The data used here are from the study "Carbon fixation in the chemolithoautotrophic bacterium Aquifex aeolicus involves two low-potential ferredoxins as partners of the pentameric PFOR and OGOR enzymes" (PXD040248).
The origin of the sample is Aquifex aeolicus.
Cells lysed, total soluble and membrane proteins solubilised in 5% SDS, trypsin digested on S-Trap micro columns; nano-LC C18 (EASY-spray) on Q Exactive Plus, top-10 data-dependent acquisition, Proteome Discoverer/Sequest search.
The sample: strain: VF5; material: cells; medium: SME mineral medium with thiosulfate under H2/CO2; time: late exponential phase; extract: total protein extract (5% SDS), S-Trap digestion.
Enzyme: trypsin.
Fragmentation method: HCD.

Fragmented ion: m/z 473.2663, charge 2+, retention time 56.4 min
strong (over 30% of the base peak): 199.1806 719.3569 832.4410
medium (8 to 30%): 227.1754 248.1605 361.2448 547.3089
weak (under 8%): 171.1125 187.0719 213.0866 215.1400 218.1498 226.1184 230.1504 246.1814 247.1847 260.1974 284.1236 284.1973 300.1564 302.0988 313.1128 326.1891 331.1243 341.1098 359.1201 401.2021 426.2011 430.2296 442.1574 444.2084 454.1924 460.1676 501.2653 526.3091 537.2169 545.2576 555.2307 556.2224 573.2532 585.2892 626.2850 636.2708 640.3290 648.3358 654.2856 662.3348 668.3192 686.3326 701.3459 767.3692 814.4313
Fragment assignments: 248.1605 -> y2 +TK, 361.2448 -> y3 +L, 547.3089 -> y5 +GE, 662.3348 -> y6 +D, 719.3569 -> y7 +G, 832.4410 -> y8 +L, 227.1754 -> b2 +IL, 284.1973 -> b3 +G, 585.2892 -> b6 +DGE, 230.1504 -> y2-H2O, 701.3459 -> y7-H2O, 814.4313 -> y8-H2O, 199.1806 -> a2, 171.1125 -> internal LG, 187.0719 -> internal GE, 215.1400 -> internal LT, 300.1564 -> internal GEL, 302.0988 -> internal DGE, 359.1201 -> internal GDGE, 401.2021 -> internal GELT
Peptide: ILGDGELTK (near certain, 99%)
Mods: none
Calculated mass: 944.5179 Da
Precursor error: +0.2 ppm
Bond coverage: 6 of 8
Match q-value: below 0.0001
Taxon: Aquifex aeolicus
Precursor neutral mass: 944.518 Da
Order taken from the database: G5-E6, T8-K9
Looks chimeric with: GSHSGEVLFAPDAK (3+, m/z 472.24): 218.1498 -> y2, 430.2296 -> y4, 501.2653 -> y5, 648.3358 -> y6, 654.2856 -> b7, 767.3692 -> b8